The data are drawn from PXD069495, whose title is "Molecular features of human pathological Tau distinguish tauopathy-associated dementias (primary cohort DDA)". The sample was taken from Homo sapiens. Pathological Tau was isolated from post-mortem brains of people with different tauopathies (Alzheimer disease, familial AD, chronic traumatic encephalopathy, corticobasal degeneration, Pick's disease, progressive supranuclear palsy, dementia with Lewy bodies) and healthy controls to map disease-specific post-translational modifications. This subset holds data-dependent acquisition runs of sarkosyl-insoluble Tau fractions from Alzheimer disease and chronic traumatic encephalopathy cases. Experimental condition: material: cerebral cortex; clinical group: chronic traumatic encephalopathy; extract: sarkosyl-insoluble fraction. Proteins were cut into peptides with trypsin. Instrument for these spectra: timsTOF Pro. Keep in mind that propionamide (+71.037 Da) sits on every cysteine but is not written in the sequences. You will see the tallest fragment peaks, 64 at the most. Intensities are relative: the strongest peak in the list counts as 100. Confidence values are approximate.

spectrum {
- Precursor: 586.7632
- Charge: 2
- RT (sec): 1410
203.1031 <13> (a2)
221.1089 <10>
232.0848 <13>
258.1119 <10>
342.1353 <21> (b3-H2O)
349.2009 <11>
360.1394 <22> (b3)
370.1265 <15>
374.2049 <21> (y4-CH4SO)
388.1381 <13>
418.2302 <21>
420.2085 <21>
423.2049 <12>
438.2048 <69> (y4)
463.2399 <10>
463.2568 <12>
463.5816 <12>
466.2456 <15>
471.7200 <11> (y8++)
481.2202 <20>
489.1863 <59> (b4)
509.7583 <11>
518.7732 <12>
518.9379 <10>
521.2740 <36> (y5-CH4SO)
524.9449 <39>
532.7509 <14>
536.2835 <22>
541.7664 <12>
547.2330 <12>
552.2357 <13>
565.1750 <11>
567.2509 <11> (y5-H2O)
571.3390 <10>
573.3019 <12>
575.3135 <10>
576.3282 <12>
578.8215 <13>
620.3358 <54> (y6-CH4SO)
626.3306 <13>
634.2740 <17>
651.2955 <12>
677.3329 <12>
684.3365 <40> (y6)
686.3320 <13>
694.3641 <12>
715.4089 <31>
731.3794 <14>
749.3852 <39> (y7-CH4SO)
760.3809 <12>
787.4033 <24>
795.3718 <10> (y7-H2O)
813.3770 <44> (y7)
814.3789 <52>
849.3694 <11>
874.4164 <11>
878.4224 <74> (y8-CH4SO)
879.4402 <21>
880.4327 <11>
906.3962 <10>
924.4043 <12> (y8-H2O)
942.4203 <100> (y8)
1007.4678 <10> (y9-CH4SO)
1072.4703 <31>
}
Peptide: TEEEVFSGM(+15.99)K - strong
Elemental formula: C49H77N11O20S
Error: +4.4 ppm
Backbone bonds with an ion: 4 of 9
Protein match: Versican core protein (VCAN, P13611)
Species: Homo sapiens